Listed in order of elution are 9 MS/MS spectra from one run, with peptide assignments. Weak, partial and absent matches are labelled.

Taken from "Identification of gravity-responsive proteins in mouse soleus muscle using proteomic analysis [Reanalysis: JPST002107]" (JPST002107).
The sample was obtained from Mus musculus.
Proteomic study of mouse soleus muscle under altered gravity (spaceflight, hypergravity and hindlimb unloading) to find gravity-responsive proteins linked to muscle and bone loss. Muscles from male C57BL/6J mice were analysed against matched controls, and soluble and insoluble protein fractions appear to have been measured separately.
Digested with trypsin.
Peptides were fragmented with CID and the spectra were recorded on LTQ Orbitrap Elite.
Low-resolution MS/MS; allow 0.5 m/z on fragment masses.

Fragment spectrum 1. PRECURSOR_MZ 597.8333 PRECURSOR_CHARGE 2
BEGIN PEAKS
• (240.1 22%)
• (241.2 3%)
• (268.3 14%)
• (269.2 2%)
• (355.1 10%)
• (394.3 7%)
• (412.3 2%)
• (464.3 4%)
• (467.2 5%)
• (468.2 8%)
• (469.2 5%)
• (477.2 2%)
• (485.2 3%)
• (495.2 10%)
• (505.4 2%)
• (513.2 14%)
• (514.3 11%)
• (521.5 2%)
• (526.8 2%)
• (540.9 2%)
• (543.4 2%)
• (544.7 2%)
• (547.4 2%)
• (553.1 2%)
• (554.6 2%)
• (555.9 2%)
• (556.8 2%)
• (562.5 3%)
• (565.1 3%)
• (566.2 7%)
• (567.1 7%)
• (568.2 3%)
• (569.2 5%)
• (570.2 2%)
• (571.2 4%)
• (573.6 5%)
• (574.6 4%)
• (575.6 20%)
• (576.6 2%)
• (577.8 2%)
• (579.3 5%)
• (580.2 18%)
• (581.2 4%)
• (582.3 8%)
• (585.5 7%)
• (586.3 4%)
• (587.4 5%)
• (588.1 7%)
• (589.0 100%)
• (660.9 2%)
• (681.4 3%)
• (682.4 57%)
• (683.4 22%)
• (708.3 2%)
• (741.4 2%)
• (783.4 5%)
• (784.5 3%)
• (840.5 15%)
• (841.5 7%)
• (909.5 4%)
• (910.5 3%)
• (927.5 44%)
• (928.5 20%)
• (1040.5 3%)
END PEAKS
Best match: (+57.02)-PLSGTPAPNKR
Estimated confidence: 80%
Other contenders: none found
Labelled peaks:
- 240.1: a2
- 268.3: b2
- 355.1: b3
- 394.3: b4-H2O
- 464.3: y9^2+
- 495.2: b5-H2O
- 513.2: b5
- 514.3: y4
- 582.3: a6
- 589.0: precursor-H2O^2+
- 681.4: b7
- 682.4: y6
- 683.4: y6 iso1
- 783.4: y7
- 784.5: y7 iso1
- 840.5: y8
- 841.5: y8 iso1
- 909.5: y9-H2O
- 927.5: y9
- 928.5: y9 iso1
- 1040.5: y10

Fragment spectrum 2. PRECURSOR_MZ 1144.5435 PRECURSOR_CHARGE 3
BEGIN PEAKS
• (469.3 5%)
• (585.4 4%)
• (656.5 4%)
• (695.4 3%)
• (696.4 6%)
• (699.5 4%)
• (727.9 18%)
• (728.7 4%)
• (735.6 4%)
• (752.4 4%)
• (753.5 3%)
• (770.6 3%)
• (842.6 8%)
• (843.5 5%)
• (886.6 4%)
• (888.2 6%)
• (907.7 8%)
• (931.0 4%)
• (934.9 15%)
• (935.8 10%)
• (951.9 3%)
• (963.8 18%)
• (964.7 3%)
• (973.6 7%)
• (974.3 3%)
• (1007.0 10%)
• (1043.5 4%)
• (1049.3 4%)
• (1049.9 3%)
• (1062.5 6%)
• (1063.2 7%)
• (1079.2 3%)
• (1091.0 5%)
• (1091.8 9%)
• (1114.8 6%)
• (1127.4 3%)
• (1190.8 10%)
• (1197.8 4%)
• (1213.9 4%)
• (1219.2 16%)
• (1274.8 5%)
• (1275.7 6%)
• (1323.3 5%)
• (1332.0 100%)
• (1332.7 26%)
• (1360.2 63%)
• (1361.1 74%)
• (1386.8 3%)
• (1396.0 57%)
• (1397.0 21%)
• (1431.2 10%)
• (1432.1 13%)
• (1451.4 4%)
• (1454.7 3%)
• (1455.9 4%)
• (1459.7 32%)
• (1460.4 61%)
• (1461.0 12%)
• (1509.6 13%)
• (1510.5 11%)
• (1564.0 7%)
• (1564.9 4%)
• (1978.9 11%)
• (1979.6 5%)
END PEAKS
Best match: no reliable match

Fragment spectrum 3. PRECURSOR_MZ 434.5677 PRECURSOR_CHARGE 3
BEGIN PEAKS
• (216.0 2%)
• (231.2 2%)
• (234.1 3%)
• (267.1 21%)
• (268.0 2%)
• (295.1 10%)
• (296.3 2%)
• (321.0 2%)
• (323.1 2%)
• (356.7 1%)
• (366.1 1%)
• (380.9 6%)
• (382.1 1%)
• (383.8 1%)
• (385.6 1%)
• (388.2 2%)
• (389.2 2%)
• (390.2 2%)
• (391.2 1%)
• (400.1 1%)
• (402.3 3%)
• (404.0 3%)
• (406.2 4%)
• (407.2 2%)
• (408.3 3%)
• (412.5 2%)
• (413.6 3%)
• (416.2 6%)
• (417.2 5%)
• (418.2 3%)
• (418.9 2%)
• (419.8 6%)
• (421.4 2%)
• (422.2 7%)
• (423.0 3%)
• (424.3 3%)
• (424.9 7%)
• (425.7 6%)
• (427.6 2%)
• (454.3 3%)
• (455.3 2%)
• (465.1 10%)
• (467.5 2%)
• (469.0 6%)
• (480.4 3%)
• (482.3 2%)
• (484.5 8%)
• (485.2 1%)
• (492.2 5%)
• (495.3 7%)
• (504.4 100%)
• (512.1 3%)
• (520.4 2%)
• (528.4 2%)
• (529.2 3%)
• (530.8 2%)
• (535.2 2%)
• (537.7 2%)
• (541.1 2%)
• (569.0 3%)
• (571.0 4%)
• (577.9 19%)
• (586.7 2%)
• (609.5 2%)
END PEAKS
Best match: FFATFDK(+57.02)AVAK
Estimated confidence: 25%
Other contenders: FFATFD(+57.02)KAVAK (5%)
Labelled peaks, taking the likeliest candidate:
- 267.1: a2
- 295.1: b2
- 504.4: y9^2+
- 577.9: y10^2+

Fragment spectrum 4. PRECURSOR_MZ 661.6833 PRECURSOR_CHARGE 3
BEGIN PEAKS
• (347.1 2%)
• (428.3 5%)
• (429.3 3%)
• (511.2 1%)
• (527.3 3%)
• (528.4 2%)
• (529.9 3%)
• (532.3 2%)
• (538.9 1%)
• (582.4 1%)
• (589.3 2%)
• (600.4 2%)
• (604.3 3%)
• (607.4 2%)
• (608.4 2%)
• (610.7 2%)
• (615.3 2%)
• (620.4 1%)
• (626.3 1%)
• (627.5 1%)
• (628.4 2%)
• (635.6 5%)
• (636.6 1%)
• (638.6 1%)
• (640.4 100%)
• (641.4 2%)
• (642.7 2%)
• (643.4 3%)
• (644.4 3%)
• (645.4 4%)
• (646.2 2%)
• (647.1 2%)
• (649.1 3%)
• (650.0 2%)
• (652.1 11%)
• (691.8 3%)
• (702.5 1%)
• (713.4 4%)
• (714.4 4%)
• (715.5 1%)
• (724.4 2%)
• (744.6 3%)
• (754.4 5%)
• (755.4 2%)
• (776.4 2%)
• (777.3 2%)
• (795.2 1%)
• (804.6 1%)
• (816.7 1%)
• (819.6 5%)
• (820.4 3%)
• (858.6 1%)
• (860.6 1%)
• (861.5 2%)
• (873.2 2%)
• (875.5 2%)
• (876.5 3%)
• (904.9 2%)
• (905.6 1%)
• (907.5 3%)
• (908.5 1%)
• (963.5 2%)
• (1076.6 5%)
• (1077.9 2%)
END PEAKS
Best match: RLGFSEEGSLYVLK(+57.02)GDR
Estimated confidence: 65%
Other contenders: RLGFSEEGSLYVLKGD(+57.02)R (10%)
Labelled peaks, taking the likeliest candidate:
- 532.3: y4
- 645.4: y5
- 744.6: y6
- 876.5: b8
- 907.5: y7
- 908.5: y7 iso1
- 1076.6: b10

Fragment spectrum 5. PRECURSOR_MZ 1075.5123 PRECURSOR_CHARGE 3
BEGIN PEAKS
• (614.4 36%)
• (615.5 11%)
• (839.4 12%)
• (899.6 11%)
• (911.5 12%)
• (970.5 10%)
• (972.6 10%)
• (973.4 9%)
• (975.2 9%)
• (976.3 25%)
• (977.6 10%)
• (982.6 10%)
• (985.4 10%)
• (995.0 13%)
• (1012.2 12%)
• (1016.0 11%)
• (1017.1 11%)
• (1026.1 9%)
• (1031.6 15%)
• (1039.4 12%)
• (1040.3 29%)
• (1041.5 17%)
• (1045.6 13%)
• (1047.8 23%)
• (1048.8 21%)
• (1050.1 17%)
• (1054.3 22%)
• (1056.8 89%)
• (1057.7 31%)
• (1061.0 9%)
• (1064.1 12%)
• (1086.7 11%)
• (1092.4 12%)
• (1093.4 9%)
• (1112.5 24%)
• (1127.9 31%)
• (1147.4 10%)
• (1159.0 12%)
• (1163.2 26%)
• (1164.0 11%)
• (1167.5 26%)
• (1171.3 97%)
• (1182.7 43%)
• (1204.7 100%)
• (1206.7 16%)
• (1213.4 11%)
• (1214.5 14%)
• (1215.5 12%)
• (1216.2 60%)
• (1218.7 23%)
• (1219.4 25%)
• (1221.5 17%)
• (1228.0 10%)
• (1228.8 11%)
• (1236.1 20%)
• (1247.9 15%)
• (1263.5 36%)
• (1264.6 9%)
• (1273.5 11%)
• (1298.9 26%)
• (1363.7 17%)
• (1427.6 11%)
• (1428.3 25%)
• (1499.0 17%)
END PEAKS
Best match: (+43.01)-AQKEEAAEAAAPASQNGDDLENLEDPEKLK
Estimated confidence: 25%
Other contenders: AQK(+43.01)EEAAEAAAPASQNGDDLENLEDPEKLK (5%)
Labelled peaks, taking the likeliest candidate:
- 614.4: y5
- 615.5: y5 iso1
- 972.6: y17^2+
- 1056.8: y19^2+
- 1092.4: y20^2+
- 1127.9: y21^2+ or b22^2+
- 1163.2: y22^2+
- 1214.5: y10
- 1215.5: y10 iso1
- 1228.0: y23^2+
- 1263.5: y24^2+
- 1298.9: y25^2+
- 1427.6: y27^2+

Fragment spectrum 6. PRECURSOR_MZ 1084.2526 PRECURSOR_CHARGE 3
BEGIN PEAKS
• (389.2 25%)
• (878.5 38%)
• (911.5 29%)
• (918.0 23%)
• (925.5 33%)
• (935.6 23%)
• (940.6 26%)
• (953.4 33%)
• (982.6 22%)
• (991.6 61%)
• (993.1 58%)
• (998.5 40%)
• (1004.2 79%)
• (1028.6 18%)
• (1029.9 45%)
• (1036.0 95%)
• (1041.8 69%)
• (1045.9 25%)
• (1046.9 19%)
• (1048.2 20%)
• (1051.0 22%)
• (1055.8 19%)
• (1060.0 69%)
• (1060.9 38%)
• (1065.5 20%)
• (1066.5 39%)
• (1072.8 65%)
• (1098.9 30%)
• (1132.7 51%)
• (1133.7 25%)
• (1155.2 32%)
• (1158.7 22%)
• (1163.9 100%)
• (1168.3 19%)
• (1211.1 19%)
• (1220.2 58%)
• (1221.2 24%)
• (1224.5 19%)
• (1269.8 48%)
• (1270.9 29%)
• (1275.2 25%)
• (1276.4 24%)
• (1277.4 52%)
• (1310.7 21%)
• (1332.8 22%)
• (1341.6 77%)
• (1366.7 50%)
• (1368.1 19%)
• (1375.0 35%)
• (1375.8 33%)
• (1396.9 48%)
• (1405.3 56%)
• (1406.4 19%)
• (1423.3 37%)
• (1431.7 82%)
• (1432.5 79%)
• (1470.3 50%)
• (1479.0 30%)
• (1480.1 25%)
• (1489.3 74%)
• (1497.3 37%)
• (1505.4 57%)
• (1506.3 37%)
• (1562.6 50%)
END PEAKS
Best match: KLAEQELIETSERVQ(+0.98)LLHSQNTSLINQK
Estimated confidence: 80%
Other contenders: none found
Labelled peaks:
- 389.2: y3
- 878.5: b15^2+
- 925.5: b8
- 940.6: y16^2+
- 982.6: b17-H2O^2+
- 991.6: b17^2+
- 993.1: b26^3+
- 1004.2: y26^3+
- 1028.6: y9-NH3
- 1041.8: y27^3+
- 1051.0: b18-H2O^2+
- 1060.0: b18^2+
- 1098.9: y19^2+
- 1132.7: y10
- 1133.7: y10 iso1
- 1158.7: b20-H2O^2+
- 1163.9: y20^2+
- 1220.2: y21^2+
- 1224.5: b21^2+ or b11-H2O
- 1269.8: y11
- 1270.9: y11 iso1
- 1275.2: b22^2+
- 1341.6: y23^2+
- 1405.3: y24^2+
- 1431.7: b25^2+
- 1505.4: y26^2+

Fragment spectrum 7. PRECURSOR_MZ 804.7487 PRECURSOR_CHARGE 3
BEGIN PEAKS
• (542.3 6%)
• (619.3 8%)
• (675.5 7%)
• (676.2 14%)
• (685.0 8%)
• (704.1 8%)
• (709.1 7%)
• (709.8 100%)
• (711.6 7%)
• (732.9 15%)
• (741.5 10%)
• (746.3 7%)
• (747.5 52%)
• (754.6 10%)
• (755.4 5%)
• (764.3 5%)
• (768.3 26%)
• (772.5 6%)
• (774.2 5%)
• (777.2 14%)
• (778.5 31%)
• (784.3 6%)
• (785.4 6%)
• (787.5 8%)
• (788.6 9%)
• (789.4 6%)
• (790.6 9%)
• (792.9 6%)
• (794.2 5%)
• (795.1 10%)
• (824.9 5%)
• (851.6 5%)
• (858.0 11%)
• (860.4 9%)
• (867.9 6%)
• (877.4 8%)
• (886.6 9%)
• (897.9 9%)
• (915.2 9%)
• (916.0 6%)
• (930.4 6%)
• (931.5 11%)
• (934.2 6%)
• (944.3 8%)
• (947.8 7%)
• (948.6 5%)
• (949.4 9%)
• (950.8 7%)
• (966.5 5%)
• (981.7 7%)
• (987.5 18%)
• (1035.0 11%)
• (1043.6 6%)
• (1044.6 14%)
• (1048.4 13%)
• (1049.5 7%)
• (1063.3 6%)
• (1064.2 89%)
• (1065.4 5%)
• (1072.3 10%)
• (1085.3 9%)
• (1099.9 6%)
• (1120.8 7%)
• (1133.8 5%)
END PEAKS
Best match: ATLPEADGERQSILAIQN(+0.98)EVEK
Estimated confidence: 80%
Other contenders: ATLPEADGERQSILAIQ(+0.98)NEVEK (15%)
Organism: Mus musculus
Labelled peaks, taking the likeliest candidate:
- 619.3: y5
- 685.0: b13^2+
- 709.8: y19^3+
- 741.5: b14^2+
- 747.5: y6 or y20^3+
- 777.2: b15^2+
- 858.0: y15^2+
- 860.4: y7
- 897.9: b17^2+
- 931.5: y8
- 1044.6: y9
- 1064.2: y19^2+
- 1120.8: y20^2+

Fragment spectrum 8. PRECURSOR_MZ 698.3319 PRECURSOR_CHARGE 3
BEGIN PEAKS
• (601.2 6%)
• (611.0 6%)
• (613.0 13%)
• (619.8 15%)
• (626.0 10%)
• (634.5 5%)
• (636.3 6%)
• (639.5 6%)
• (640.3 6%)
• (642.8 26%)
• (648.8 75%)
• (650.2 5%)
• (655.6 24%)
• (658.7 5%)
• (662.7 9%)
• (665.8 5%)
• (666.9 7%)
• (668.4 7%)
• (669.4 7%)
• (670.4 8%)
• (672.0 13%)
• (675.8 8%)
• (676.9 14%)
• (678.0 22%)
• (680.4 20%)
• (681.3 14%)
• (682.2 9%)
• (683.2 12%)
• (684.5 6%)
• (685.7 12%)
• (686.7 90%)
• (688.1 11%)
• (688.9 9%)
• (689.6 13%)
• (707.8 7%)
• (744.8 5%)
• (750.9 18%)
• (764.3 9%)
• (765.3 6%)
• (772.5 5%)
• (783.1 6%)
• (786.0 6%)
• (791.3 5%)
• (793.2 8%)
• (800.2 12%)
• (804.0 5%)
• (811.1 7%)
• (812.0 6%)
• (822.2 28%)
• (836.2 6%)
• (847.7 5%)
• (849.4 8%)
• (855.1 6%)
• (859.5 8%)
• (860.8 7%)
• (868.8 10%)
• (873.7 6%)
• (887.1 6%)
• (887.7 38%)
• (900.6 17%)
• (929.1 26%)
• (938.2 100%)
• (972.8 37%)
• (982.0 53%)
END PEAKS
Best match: no peptide assigned

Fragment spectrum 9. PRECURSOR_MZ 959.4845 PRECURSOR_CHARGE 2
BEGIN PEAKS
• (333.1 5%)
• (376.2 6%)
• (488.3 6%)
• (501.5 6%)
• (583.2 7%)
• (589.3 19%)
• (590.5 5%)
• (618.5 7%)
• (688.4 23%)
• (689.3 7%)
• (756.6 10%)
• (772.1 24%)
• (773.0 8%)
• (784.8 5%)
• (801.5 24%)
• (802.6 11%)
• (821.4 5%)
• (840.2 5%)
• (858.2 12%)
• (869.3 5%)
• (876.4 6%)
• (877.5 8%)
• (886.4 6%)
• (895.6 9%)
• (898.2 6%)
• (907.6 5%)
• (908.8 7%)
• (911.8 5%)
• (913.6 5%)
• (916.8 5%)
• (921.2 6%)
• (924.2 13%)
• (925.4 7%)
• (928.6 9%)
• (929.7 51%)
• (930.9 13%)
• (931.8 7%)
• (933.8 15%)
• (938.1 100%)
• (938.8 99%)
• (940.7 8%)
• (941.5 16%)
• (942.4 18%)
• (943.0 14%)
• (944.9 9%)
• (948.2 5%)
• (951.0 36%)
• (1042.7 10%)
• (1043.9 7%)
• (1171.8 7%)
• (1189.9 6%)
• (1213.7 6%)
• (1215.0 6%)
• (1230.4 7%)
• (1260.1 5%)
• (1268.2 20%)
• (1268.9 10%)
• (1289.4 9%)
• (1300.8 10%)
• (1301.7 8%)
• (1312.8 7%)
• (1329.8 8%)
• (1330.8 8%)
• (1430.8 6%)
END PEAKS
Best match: (+43.01)-C(+57.02)GDLEEELKIVTNNLK
Estimated confidence: 85%
Other contenders: none found
Molecular formula: C80H136N22O30S | Organism: Mus musculus | Stretches of unproven order: C1-D3, L4-E5, N13-K16
Labelled peaks:
- 376.2: b3
- 488.3: y4
- 589.3: y5
- 590.5: y5 iso1
- 688.4: y6
- 689.3: y6 iso1
- 772.1: y13^2+
- 801.5: y7
- 802.6: y7 iso1
- 858.2: b7-H2O or y15^2+
- 876.4: b7
- 929.7: y8
- 930.9: y8 iso1
- 951.0: precursor-H2O^2+
- 1042.7: y9
- 1171.8: y10
- 1213.7: b10-NH3
- 1230.4: b10
- 1300.8: y11
- 1312.8: b11-NH3
- 1430.8: b12